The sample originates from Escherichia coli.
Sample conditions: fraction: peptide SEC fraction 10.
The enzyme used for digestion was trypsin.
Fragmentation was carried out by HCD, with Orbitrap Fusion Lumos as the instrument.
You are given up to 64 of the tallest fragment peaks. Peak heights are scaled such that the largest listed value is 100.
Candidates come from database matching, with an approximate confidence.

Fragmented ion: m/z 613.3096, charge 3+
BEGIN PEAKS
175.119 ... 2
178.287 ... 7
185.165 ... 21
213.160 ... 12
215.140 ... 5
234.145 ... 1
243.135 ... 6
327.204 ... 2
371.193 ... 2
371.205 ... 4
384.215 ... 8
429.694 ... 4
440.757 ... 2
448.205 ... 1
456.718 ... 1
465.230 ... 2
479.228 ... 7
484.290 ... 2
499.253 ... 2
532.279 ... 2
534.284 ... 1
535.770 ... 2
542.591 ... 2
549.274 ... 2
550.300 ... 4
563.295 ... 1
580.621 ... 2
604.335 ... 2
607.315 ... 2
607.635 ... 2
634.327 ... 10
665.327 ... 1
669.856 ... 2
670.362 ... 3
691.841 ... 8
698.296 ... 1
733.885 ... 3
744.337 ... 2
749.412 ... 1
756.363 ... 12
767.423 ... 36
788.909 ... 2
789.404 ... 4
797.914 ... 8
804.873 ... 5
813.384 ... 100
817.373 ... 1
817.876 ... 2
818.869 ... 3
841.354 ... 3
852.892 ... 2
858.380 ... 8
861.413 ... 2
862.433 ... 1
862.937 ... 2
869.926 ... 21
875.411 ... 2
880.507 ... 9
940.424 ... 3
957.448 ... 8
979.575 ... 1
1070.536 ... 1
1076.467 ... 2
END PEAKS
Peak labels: 175.119 [y1+ +R] | 550.300 [y4+ +EFV] | 665.327 [y5+ +D] | 549.274 [y8++ +RFE] | 634.327 [y10++ +GL] | 691.841 [y11++ +D] | 756.363 [y12++ +E] | 813.384 [y13++ +N] | 542.591 [y13+++] | 869.926 [y14++ +L] | 213.160 [b2+ +VL] | 327.204 [b3+ +N] | 804.873 [y13-NH3++] | 861.413 [y14-NH3++] | 185.165 [a2+] | 607.635 [p-NH3+++]
Likeliest peptide: VLNEDGLRFEDEFVR - 0.99
PTMs: none; Formula: C81H124N22O27; Theoretical neutral mass: 1836.9006 Da; Precursor error: +3.4 ppm; Bond coverage: 9 of 14; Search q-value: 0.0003; Protein match: UDP-3-O-acyl-N-acetylglucosamine deacetylase (lpxC, P0A727); Location: 223-237; Taxon: Escherichia coli; Residues the ladder does not order: G6-L7, R8-E10, E12-V14
Another precursor seems to contribute: LEQQMNNVLPWLHSK (3+), giving 234.145 [y2+] | 243.135 [b2+] | 371.193 [b3+] | 371.205 [y3+] | 484.290 [y4+] | 499.253 [b4+] | 744.337 [b6+] | 767.423 [y6+] | 858.380 [b7+] | 880.507 [y7+] | 957.448 [b8+] | 979.575 [y8+] | 1070.536 [b9+]